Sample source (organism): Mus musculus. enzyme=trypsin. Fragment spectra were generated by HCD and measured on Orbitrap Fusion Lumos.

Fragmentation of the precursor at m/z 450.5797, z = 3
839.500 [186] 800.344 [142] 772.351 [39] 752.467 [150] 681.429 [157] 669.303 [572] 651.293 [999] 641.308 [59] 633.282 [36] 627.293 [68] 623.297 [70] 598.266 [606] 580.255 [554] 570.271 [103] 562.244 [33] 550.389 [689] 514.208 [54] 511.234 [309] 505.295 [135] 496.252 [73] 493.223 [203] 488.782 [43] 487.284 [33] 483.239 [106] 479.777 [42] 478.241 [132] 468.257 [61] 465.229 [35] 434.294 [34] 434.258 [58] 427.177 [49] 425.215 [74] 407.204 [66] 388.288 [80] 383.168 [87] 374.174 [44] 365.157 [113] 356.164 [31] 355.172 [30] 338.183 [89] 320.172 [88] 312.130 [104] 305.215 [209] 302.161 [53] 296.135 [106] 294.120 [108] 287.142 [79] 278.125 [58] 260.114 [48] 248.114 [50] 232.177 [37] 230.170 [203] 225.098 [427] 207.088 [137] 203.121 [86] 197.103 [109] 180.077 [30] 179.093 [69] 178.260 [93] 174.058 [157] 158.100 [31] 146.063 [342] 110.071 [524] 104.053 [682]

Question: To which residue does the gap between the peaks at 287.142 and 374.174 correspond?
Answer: For a gap of 87.032, the match is serine (S), with residue mass 87.032.

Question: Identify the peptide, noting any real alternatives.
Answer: [+42.0106]-MLSHSAMVK[+304.2071]
Reliability: high, 99%

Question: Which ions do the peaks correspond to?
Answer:
b6-H2O: 651.293
y2: 550.389
Imm-M: 104.053
b5: 598.266
b6: 669.303
b5-H2O: 580.255
Imm-H: 110.071
int SH: 225.098
a1: 146.063
b4: 511.234
intact tag: 305.215
b4-H2O: 493.223
y5: 839.500
y3: 681.429
b1: 174.058
y4: 752.467
b7: 800.344
int SH-H2O: 207.088
int SH-CO: 197.103
int SHS-H2O: 294.120
a4: 483.239
int HSA: 296.135
int SHS: 312.130
a5: 570.271
int LSH: 338.183
int LSH-H2O: 320.172
int SHSA: 383.168
b2: 287.142
int LSHS: 425.215
a6: 641.308
int HSA-H2O: 278.125
int HSAM: 427.177
b3: 374.174
y6^2: 488.782
y6-H2O^2: 479.777
a7: 772.351
y1-NH3: 434.294
b3-H2O: 356.164

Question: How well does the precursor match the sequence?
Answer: Computed m/z 450.5795, giving +0.4 ppm error.

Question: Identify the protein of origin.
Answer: Myozenin-2 (Myoz2, Q9JJW5), residues 1 to 9.